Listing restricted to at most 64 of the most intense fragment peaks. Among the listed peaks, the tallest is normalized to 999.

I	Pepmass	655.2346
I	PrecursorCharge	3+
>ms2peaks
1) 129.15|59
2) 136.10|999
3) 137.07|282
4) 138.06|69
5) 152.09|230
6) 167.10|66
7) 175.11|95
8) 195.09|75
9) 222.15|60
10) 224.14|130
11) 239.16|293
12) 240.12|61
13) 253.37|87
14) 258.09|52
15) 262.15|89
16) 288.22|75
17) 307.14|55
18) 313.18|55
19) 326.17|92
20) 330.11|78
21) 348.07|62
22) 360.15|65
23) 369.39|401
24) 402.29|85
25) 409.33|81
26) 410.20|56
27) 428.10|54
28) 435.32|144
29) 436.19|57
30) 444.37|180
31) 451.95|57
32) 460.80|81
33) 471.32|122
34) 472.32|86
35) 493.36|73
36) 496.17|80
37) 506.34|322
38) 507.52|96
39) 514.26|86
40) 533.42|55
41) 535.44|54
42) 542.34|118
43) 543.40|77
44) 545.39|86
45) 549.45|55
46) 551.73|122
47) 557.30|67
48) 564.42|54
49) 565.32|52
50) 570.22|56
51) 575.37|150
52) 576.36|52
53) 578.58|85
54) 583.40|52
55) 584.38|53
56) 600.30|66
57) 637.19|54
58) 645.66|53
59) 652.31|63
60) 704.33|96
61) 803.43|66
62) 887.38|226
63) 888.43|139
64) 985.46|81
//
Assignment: THSTSS(ph)SIGS(ph)GES(ph)PFSR
Assignment confidence: low, 40%
Close rivals: THSTSSS(ph)IGS(ph)GES(ph)PFSR, very low, 30%; THSTS(ph)SSIGS(ph)GES(ph)PFSR, very low, 10%; THST(ph)SSSIGS(ph)GES(ph)PFSR, very low, 5%
Too few site-determining ions to place the modification firmly.
Protein: Protein NDRG3 (Ndrg3, Q9QYF9); Position in protein: 329-345; Species: Mus musculus; Neutral mass: 1962.682 Da
Fragment annotation for the leading candidate: y1 at 175.11, y2 at 262.15, y3 at 409.33, y4 at 506.34, y9++ at 542.34, b2 at 239.16, b3 at 326.17, b5 at 514.26, y5-H3PO4 at 575.37, y5-H3PO4++ at 288.22, y6-H3PO4 at 704.33, y9-H3PO4 at 985.46, y9-H3PO4++ at 493.36, b5-H2O at 496.17, b6-H3PO4 at 583.40, b9-H2O++ at 460.80, b12-H2O++ at 637.19, y4 M+1 at 507.52, y5-H3PO4 M+1 at 576.36

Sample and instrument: Sample source (organism): Mus musculus. Acquisition instrument: Orbitrap Fusion Lumos. Fragment masses are of low resolution, good to about 0.5 m/z.